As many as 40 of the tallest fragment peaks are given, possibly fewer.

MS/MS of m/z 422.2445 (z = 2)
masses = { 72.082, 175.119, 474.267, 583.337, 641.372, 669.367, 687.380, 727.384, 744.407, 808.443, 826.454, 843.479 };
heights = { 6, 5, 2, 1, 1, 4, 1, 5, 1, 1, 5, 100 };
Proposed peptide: VGGRVAER
Confidence: 0.99
Mods: none
Chemical formula: C34H62N14O11
Error: +2.6 ppm
Matched intensity: 95%
Protein match: LIM domain and actin-binding protein 1 (LIMA1, Q9UHB6)
Residues the ladder does not order: G3-R4, V5-E7
What each peak is:
* 72.082 = imm(V)
* 175.119 = y1
* 474.267 = y4
* 641.372 = a7
* 669.367 = b7
* 687.380 = y6
* 727.384 = y7-NH3
* 744.407 = y7
* 843.479 = p

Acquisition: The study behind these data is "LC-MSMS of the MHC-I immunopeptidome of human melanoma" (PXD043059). Taxon: Homo sapiens. Sample conditions: extract: MHC class I immunoprecipitated peptides. Take into account that no protease digestion was applied to these peptides. Instrument | orbitrap.